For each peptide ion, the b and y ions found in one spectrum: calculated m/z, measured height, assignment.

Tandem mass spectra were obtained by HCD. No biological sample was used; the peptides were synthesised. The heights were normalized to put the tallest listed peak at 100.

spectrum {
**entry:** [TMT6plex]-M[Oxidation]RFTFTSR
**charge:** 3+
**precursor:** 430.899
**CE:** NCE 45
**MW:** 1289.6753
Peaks
175.119=100% y1 / 262.151=33% y2 /
267.157=2% b2++ / 340.691=2% b3++ /
363.199=52% y3 / 377.206=2% b1 /
391.215=1% b4++ / 457.746=13% y7++ /
510.267=63% y4 / 515.273=2% b6++ /
611.315=40% y5 / 680.375=4% b3 /
758.383=26% y6 / 781.423=2% b4
}

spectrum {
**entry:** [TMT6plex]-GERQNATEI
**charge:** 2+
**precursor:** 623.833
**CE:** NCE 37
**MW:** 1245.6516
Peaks
132.102=7% y1 / 350.701=7% b4++ /
407.722=27% b5++ / 416.234=20% b2 /
443.241=27% b6++ / 493.764=47% b7++ /
558.286=100% b8++ / 572.335=13% b3 /
814.437=7% b5 / 831.432=13% y7
}

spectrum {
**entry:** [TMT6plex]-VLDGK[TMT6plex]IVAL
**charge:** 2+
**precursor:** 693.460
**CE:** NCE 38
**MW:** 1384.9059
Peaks
203.139=2% y2 / 329.239=61% b1 /
415.292=5% y4 / 442.323=21% b2 /
486.318=45% b5++ / 542.860=81% b6++ /
557.350=75% b3 / 592.394=100% b7++ /
627.913=53% b8++ / 772.549=2% y5 /
829.571=37% y6 / 944.598=12% y7 /
971.629=2% b5 / 1057.682=20% y8
}